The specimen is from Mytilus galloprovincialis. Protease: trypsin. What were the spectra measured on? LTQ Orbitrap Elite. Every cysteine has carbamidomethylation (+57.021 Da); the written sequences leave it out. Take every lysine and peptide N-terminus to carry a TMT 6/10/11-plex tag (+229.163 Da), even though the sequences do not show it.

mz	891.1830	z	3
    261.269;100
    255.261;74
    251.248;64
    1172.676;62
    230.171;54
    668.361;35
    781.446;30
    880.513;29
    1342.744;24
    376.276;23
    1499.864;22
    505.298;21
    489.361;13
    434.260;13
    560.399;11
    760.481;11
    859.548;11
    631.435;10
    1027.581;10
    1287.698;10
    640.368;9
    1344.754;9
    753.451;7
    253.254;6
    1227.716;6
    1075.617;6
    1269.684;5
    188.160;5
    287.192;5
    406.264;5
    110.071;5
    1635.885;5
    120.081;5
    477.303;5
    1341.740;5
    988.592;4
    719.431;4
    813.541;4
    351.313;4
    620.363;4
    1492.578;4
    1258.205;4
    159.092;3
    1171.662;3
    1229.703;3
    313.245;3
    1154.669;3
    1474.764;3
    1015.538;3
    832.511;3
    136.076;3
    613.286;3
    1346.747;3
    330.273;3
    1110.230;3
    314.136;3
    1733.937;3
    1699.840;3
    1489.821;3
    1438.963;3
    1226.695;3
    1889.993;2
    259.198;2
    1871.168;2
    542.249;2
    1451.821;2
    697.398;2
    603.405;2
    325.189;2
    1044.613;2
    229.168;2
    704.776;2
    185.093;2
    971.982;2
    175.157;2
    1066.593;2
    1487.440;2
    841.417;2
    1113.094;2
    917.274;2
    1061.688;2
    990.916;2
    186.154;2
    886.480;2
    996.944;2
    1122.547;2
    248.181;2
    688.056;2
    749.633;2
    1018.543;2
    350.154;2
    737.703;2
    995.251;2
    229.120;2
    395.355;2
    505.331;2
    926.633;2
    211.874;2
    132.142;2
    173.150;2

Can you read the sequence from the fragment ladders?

Precursor m/z = 891.1830, charge = 3+, neutral mass = 2670.527 Da.

y series, read from the C-terminus, starting from water plus a proton (19.018):
y1 376.276: +357.258 = K(+229.16)
y2 489.361: +113.085 = L/I
y3 560.399: +71.038 = A
y4 631.435: +71.036 = A
y5 760.481: +129.046 = E
y6 859.548: +99.067 = V
y7 988.592: +129.044 = E
y8 1075.617: +87.025 = S
y9 1172.676: +97.059 = P
y10 1287.698: +115.022 = D
Step from the last y ion to MH+: 1383.84 = unidentified residues

Here is the b series, read from the N-terminus and starting from a proton (1.007):
b1 287.192: +286.185 = G with the terminal +229.16
b2 434.260: +147.068 = F
b3 505.298: +71.038 = A
b4 668.361: +163.063 = Y
b5 781.446: +113.085 = L/I
b6 880.513: +99.067 = V
b7 1027.581: +147.068 = F
b9 1499.864: +472.283 = a mass that would fit D + K(+229.16)

Between the cleavages of b 1027.581 and y 1287.698, by the precursor mass: 357.26 = K(+229.16)

The peptide comes out as GFAYIVFKDPSEVEAALK, calculated mass 2670.524 Da. These steps cannot tell L from I.

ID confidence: 99%
Assigned peaks:
120.081 F immonium
136.076 Y immonium
185.093 int(PS)
229.120 int(EV)
230.171 intact tag
259.198 a1
287.192 b1
314.136 int(PSE)
376.276 y1
406.264 a2
434.260 b2
477.303 a3
489.361 y2
505.298 b3
505.331 int(FK)
542.249 int(PSEVE)
560.399 y3
613.286 int(PSEVEA)
620.363 int(FKD)
631.435 y4
640.368 a4
668.361 b4
719.431 int(VFKD)
753.451 a5
760.481 y5
781.446 b5
859.548 y6
880.513 b6
988.592 y7
1027.581 b7
1075.617 y8
1154.669 y9-H2O
1172.676 y9
1269.684 y10-H2O
1287.698 y10
1499.864 b9